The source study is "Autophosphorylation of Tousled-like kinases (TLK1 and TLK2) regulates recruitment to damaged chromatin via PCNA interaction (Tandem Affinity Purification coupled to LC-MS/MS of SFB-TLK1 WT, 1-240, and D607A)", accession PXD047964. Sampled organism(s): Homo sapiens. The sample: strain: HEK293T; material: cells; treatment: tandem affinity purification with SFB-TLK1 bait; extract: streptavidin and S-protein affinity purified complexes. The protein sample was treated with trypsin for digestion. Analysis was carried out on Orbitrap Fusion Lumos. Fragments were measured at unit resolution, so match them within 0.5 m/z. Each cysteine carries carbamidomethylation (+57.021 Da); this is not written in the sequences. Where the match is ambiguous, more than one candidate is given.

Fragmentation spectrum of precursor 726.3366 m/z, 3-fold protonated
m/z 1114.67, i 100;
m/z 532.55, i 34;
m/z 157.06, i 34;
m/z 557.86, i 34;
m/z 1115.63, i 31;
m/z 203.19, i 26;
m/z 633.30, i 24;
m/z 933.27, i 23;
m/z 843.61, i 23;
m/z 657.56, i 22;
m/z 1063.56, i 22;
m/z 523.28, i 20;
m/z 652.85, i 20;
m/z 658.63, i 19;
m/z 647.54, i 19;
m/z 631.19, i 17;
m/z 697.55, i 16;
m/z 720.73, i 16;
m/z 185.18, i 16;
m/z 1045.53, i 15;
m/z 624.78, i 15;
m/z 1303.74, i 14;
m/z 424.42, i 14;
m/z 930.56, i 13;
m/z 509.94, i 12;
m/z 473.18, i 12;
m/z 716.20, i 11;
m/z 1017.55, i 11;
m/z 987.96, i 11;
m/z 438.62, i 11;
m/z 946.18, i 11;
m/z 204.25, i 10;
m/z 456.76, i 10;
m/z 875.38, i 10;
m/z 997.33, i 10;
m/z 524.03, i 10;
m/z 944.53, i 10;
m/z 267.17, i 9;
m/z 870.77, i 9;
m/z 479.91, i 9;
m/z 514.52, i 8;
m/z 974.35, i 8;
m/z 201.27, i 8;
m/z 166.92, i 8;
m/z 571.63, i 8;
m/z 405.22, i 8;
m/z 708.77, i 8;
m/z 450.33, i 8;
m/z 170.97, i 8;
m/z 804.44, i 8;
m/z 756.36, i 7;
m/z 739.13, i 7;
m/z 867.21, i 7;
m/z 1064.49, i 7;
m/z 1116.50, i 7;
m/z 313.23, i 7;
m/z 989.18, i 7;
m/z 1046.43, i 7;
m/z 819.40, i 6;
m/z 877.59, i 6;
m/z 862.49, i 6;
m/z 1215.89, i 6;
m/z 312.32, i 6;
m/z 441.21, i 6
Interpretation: SPQNSHSHSTPSSSVRPNSPS
P(correct): 99%
Formula: C87H137N31O35
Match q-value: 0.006
Observed mass: 2175.988 Da
Order not shown by the fragments: N4-H8, S9-T10, R16-S19, P20-S21
Fragment matches:
m/z 1114.67, i 100, label y11;
m/z 532.55, i 34, label b10++;
m/z 157.06, i 34, label a2;
m/z 557.86, i 34, label y11++;
m/z 1115.63, i 31, label y11 13C;
m/z 203.19, i 26, label y2;
m/z 633.30, i 24, label b6-H2O;
m/z 933.27, i 23, label y18++;
m/z 843.61, i 23, label y8;
m/z 657.56, i 22, label y6;
m/z 1063.56, i 22, label b10;
m/z 523.28, i 20, label b10-H2O++;
m/z 652.85, i 20, label none;
m/z 658.63, i 19, label none;
m/z 647.54, i 19, label none;
m/z 631.19, i 17, label none;
m/z 697.55, i 16, label y20+++;
m/z 720.73, i 16, label none;
m/z 185.18, i 16, label b2;
m/z 1045.53, i 15, label y20++ or b10-H2O;
m/z 624.78, i 15, label none;
m/z 1303.74, i 14, label none;
m/z 424.42, i 14, label none;
m/z 930.56, i 13, label y9;
m/z 509.94, i 12, label none;
m/z 473.18, i 12, label none;
m/z 716.20, i 11, label none;
m/z 1017.55, i 11, label y10;
m/z 987.96, i 11, label b19++ or y19-H2O++;
m/z 438.62, i 11, label b8++;
m/z 946.18, i 11, label none;
m/z 204.25, i 10, label none;
m/z 456.76, i 10, label none;
m/z 875.38, i 10, label b8;
m/z 997.33, i 10, label y19++;
m/z 524.03, i 10, label none;
m/z 944.53, i 10, label b9-H2O or b18++;
m/z 267.17, i 9, label none;
m/z 870.77, i 9, label none;
m/z 479.91, i 9, label none;
m/z 514.52, i 8, label none;
m/z 974.35, i 8, label none;
m/z 201.27, i 8, label none;
m/z 166.92, i 8, label none;
m/z 571.63, i 8, label none;
m/z 405.22, i 8, label none;
m/z 708.77, i 8, label none;
m/z 450.33, i 8, label none;
m/z 170.97, i 8, label none;
m/z 804.44, i 8, label none;
m/z 756.36, i 7, label y7;
m/z 739.13, i 7, label none;
m/z 867.21, i 7, label y17-H2O++;
m/z 1064.49, i 7, label b10 13C;
m/z 1116.50, i 7, label none;
m/z 313.23, i 7, label b3;
m/z 989.18, i 7, label none;
m/z 1046.43, i 7, label none;
m/z 819.40, i 6, label none;
m/z 877.59, i 6, label none;
m/z 862.49, i 6, label none;
m/z 1215.89, i 6, label none;
m/z 312.32, i 6, label none;
m/z 441.21, i 6, label none